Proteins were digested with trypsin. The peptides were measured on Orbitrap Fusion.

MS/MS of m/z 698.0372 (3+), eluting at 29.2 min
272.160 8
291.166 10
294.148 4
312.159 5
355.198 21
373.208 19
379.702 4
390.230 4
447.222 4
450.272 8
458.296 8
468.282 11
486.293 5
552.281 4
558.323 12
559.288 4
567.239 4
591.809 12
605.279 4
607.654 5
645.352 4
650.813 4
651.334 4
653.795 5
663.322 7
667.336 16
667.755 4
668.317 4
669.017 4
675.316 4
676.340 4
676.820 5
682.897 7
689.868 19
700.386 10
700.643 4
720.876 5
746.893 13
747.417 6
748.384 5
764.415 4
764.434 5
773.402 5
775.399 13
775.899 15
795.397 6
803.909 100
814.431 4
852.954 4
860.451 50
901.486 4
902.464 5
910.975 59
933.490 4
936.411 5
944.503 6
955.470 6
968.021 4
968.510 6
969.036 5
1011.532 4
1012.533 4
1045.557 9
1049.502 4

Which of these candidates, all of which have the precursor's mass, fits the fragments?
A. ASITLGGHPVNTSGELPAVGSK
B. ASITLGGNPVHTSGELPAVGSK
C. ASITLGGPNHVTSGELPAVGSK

B, peptide ASITLGGNPVHTSGELPAVGSK.

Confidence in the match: confident, 99%
Fragment ions: 803.909 is y17²⁺, 910.975 is y19²⁺, 860.451 is y18²⁺, 355.198 is b4-H2O, 373.208 is b4, 689.868 is y14²⁺, 775.899 is y16²⁺ isotope, 746.893 is y15²⁺, 775.399 is y16²⁺, 558.323 is y6, 591.809 is y12²⁺, 468.282 is b5-H2O, 291.166 is y3, 1045.557 is y11, 458.296 is a5, 272.160 is b3, 795.397 is y17-NH3²⁺, 944.503 is y10, 486.293 is b5, 607.654 is y19³⁺, 902.464 is y19-NH3²⁺, 645.352 is y20³⁺, 901.486 is b19²⁺, 390.230 is y4